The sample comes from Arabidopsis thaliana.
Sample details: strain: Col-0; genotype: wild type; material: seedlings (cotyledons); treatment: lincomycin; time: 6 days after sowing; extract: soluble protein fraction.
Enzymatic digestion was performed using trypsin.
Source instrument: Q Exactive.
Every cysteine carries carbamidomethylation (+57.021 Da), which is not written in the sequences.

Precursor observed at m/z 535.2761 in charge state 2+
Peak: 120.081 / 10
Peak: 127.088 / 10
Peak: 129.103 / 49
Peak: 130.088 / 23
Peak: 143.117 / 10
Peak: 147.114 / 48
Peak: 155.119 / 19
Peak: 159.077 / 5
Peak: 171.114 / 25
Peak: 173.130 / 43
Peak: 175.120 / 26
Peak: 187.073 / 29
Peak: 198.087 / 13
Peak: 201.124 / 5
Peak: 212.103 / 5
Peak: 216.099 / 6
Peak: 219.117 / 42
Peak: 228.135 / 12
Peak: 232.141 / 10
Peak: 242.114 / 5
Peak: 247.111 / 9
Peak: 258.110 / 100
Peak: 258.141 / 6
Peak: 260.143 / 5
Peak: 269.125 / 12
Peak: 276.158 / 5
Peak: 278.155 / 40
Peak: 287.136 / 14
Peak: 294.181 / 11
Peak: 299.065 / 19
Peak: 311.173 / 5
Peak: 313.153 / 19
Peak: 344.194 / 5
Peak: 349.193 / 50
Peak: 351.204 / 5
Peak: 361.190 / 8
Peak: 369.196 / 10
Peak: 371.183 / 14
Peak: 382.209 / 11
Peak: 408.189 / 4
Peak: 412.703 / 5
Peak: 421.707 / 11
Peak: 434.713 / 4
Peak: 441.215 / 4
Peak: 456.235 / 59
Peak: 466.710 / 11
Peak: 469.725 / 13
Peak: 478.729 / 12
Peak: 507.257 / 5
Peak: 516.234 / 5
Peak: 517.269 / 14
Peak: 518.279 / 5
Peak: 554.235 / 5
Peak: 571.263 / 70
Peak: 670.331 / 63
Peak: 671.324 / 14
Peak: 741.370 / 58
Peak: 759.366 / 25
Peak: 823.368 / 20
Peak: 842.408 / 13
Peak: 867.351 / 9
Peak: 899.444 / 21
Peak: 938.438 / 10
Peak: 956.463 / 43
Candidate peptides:
#1 LGGTAVDSHGR (99%)
PTMs: none
Molecular formula: C43H72N16O16
Monoisotopic mass: 1068.5312 Da
Intensity explained: 44%
Precursor neutral mass: 1068.538 Da
Order not fixed by the main ion series: none
Ions assigned: [(571.263, "y5"), (670.331, "y6"), (456.235, "y4"), (741.370, "y7"), (956.463, "y10"), (175.120, "y1"), (171.114, "b2"), (899.444, "y9"), (287.136, "int GGTA"), (371.183, "y7++"), (198.087, "int GGT-H2O"), (469.725, "y10-H2O++"), (842.408, "y8"), (228.135, "b3"), (478.729, "y10++"), (382.209, "b5-H2O"), (421.707, "y8++"), (232.141, "y2"), (143.117, "a2"), (369.196, "y3"), (938.438, "y10-H2O"), (216.099, "int GGT"), (311.173, "b4-H2O"), (412.703, "y8-H2O++"), (159.077, "int GT"), (554.235, "y5-NH3"), (441.215, "y9-H2O++")]